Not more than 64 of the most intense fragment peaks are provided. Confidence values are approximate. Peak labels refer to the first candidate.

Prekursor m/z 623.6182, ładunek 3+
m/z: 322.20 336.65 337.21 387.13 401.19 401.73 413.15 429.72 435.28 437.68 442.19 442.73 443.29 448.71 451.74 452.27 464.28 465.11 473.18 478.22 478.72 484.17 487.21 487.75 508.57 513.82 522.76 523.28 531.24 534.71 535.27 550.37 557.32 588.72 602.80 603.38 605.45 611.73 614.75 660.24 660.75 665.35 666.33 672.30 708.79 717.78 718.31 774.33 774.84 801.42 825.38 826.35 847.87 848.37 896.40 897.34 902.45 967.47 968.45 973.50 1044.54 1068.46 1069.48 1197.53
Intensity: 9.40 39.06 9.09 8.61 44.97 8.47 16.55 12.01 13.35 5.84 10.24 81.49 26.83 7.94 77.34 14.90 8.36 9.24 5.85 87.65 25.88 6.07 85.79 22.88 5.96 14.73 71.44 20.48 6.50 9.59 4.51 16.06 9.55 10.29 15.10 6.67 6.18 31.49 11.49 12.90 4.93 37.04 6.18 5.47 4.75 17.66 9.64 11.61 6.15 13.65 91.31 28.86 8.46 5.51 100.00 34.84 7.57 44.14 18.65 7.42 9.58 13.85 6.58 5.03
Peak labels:
  322.20 y2
  435.28 y3
  550.37 y4
  665.35 y5
  825.38 y6
  413.15 y6^2
  896.40 y7
  448.71 y7^2
  967.47 y8
  484.17 y8^2
  1068.46 y9
  534.71 y9^2
  1197.53 y10
  442.19 b1
  557.32 b2
  672.30 b3
  336.65 b3^2
  801.42 b4
  401.19 b4^2
  902.45 b5
  451.74 b5^2
  973.50 b6
  487.21 b6^2
  1044.54 b7
  522.76 b7^2
  602.80 b8^2
  660.24 b9^2
  717.78 b10^2
  774.33 b11^2
  847.87 b12^2
  478.22 b6-H2O^2
  513.82 b7-H2O^2
  708.79 b10-H2O^2
  666.33 y5 iso1
  826.35 y6 iso1
  897.34 y7 iso1
  968.45 y8 iso1
  1069.48 y9 iso1
First choice: (+304.21)-HDDETAAC(+57.02)DDLFR
Match probability: 99%
Next best: nothing close
Error: -0.2 ppm | Bonds covered: 12 of 12 | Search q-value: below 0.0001

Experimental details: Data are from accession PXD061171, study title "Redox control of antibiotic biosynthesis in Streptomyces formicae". Sample organism: Streptomyces formicae. The sample: material: whole-cell biomass; medium: SFM agar; time: 5 days growth. Digestion: trypsin. Which instrument and fragmentation? Orbitrap Eclipse and CID. Fragments were measured at unit resolution, so match them within 0.5 m/z.